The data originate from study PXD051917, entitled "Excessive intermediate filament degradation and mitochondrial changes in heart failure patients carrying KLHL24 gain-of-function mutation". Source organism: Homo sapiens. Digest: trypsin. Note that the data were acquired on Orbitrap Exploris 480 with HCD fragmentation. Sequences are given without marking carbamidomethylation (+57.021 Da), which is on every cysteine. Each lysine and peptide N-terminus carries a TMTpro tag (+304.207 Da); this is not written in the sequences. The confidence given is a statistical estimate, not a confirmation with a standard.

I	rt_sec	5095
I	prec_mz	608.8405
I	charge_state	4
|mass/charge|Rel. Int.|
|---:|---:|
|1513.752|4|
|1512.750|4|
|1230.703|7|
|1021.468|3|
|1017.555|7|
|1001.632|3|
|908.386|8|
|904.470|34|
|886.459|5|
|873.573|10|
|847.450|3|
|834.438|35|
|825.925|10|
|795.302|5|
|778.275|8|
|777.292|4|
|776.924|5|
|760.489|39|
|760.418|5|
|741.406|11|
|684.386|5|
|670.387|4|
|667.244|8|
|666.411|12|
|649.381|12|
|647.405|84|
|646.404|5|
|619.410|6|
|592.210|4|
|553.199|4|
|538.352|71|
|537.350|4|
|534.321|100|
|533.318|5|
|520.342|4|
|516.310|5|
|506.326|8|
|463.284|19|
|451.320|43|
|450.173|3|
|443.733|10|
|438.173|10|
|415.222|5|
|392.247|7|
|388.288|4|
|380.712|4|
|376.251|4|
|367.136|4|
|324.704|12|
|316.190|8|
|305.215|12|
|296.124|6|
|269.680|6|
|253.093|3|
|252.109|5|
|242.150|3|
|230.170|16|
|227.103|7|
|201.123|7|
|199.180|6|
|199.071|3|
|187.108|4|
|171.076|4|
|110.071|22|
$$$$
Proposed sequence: SAALLLQNDHNADVQSK
Reliability: almost certain
PTMs: only the fixed ones
Chemical formula: C92[13C]14H176N26[15N]4O34
Bond coverage: 15 of 16
Protein's organism: Homo sapiens
Precursor neutral mass: 2431.333 Da
Labelled peaks:
* 451.320 = y1
* 538.352 = y2
* 269.680 = y2(2+)
* 666.411 = y3
* 392.247 = b1
* 463.284 = b2
* 534.321 = b3
* 647.405 = b4
* 760.489 = b5
* 873.573 = b6
* 1001.632 = b7
* 1230.703 = b9
* 684.386 = b10(2+)
* 741.406 = b11(2+)
* 776.924 = b12(2+)
* 834.438 = b13(2+)
* 520.342 = y2-18
* 649.381 = y3-17
* 324.704 = y3-18(2+)
* 516.310 = b3-18
* 825.925 = b13-17(2+)
* 506.326 = a3
* 619.410 = a4
* 242.150 = int(LQ)
* 252.109 = int(HN)
* 253.093 = int(DH)
* 367.136 = int(NDH)
* 438.173 = int(DHNA)
* 110.071 = imm. H
* 305.215 = whole tag